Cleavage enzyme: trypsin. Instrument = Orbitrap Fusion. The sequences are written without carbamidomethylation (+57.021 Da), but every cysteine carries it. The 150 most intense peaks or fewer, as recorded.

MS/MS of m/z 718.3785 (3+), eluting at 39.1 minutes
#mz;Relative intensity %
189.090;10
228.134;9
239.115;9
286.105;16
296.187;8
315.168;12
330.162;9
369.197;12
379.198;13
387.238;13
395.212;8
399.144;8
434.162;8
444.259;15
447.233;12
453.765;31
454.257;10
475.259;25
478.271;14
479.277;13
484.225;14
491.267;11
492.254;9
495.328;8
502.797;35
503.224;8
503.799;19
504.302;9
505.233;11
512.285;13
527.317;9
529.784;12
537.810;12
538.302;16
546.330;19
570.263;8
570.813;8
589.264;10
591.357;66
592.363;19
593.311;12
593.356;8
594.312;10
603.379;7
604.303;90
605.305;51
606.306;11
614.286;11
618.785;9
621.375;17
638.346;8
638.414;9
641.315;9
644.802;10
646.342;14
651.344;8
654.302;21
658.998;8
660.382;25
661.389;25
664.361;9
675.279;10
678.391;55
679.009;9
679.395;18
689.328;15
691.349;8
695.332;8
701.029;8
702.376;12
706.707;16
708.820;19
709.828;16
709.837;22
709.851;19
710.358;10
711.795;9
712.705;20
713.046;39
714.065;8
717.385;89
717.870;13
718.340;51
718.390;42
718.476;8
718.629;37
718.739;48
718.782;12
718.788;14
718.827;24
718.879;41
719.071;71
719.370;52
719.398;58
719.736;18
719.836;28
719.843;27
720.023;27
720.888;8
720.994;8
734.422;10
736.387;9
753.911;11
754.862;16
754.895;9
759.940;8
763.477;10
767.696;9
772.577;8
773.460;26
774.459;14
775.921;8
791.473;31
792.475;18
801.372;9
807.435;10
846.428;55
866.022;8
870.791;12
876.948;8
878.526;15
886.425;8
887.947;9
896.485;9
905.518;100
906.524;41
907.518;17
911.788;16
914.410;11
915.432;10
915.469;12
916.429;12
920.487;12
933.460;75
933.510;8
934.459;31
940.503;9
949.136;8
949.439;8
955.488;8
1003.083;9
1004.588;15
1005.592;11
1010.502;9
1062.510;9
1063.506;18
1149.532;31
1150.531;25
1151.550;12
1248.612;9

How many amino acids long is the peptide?
Residues: 19.

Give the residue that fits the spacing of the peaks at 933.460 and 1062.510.
Peak-to-peak difference 129.050; matches glutamate (E), residue mass 129.043.

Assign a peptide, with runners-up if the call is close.
HINILSLNVSESEIENVSR
Estimated probability: 99%

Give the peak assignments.
905.518 b8, 604.303 y5, 933.460 y8, 591.357 b5, 678.391 b6, 846.428 y7, 605.305 y5 iso1, 906.524 b8 iso1, 713.046 p-17^3+ iso1, 502.797 b9^2+, 934.459 y8 iso1, 1149.532 y10, 791.473 b7, 773.460 b7-18, 1150.531 y10 iso1, 660.382 b6-18, 475.259 y4, 712.705 p-17^3+, 592.363 b5 iso1, 792.475 b7 iso1, 679.395 b6 iso1, 444.259 b8-18^2+, 1004.588 b9, 774.459 b7-18 iso1, 478.271 b4, 387.238 b7-18^2+, 916.429 y8-17, 606.306 y5 iso2, 1005.592 b9 iso1, 763.477 a7, 228.134 IN internal, 887.947 b16-18^2+, 1248.612 y11, 1062.510 y9, 330.162 SEI internal, 296.187 b5^2+

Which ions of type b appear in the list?
b4, b5, b6, b7, b8 and b9.

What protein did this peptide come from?
Acetolactate synthase small subunit (NU08_2232, A0A444VYS1, Flavobacterium anhuiense), residues 30 to 48; the same sequence is also encoded elsewhere (other genes: 2).

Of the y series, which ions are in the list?
y4, y5, y7, y8, y9, y10 and y11.

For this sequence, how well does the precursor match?
The deviation from the calculated m/z of 718.3781 is +0.6 ppm.